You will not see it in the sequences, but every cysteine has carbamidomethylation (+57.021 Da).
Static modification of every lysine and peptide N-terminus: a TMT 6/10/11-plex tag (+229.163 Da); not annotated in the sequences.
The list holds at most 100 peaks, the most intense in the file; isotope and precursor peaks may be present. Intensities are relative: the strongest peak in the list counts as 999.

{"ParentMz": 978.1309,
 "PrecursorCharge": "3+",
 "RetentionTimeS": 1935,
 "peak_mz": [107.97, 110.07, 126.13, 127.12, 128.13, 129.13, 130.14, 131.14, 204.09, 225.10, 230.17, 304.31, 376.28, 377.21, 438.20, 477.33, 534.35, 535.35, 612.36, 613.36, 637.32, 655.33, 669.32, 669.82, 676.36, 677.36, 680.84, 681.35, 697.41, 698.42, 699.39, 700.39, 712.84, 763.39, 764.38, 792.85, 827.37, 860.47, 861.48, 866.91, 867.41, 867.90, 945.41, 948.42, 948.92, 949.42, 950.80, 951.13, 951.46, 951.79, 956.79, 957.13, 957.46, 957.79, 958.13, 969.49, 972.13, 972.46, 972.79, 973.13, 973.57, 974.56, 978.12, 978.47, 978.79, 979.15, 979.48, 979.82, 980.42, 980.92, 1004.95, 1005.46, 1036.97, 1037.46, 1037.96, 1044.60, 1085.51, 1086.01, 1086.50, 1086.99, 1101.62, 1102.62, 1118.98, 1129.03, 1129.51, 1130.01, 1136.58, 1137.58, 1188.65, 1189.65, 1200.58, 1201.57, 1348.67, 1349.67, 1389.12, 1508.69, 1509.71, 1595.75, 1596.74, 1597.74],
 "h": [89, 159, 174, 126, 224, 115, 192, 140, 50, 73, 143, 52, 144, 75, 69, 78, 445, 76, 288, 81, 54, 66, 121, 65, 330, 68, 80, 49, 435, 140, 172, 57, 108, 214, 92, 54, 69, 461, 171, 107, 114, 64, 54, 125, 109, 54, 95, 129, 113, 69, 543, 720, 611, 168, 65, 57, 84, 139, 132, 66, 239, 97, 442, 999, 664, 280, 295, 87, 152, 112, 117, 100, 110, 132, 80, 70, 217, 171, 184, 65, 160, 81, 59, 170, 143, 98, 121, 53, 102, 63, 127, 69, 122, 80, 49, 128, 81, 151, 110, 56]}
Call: M[+15.9949]LADSPPQDHSCCSGALYYGTK (0.99)
Formula: C119[13C]8H196N30[15N]2O41S3
Error: +3.5 ppm
Share of listed intensity explained: 67%
Measured neutral mass: 2931.371 Da
Explained peaks: 376.28 (y1); 477.33 (y2); 534.35 (y3); 697.41 (y4); 860.47 (y5); 973.57 (y6); 1044.60 (y7); 1101.62 (y8); 1188.65 (y9); 1348.67 (y10); 1508.69 (y11); 1595.75 (y12); 866.91 (y13^2+); 1085.51 (y17^2+); 1129.03 (y18^2+); 377.21 (b1); 676.36 (b4); 763.39 (b5); 1200.58 (b9); 669.32 (b10^2+); 712.84 (b11^2+); 792.85 (b12^2+); 980.42 (b16^2+); 1036.97 (b17^2+); 612.36 (b4-CH4SO); 699.39 (b5-CH4SO); 1136.58 (b9-CH4SO); 956.79 (p-CH4SO^3+); 972.13 (p-H2O^3+); 225.10 (int HS); 438.20 (int PPQD); 110.07 (Imm-H); 230.17 (whole tag); 126.13 (reporter); 127.12 (reporter); 128.13 (reporter); 129.13 (reporter); 130.14 (reporter); 131.14 (reporter); 535.35 (y3 13C); 613.36 (b4-CH4SO 13C); 669.82 (b10^2+ 13C); 677.36 (b4 13C); 698.42 (y4 13C); 700.39 (b5-CH4SO 13C); 861.48 (y5 13C); 867.41 (y13^2+ 13C); 867.90 (y13^2+ 13C2); 957.13 (p-CH4SO^3+ 13C); 957.46 (p-CH4SO^3+ 13C2); 972.46 (p-H2O^3+ 13C); 972.79 (p-H2O^3+ 13C2); 973.13 (p-H2O^3+ 13C3); 980.92 (b16^2+ 13C); 1037.46 (b17^2+ 13C); 1037.96 (b17^2+ 13C2); 1086.01 (y17^2+ 13C); 1086.50 (y17^2+ 13C2); 1102.62 (y8 13C); 1137.58 (b9-CH4SO 13C); 1189.65 (y9 13C); 1349.67 (y10 13C); 1509.71 (y11 13C); 1596.74 (y12 13C); 1597.74 (y12 13C2)

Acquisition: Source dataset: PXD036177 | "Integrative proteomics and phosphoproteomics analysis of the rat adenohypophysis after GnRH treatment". Origin (species): Rattus norvegicus. Experimental condition: material: adenohypophysis; multiplexed conditions: negative control and GnRH (gonadorelin) treated. Protease used: trypsin. Fragmentation: HCD; instrument: Q Exactive HF.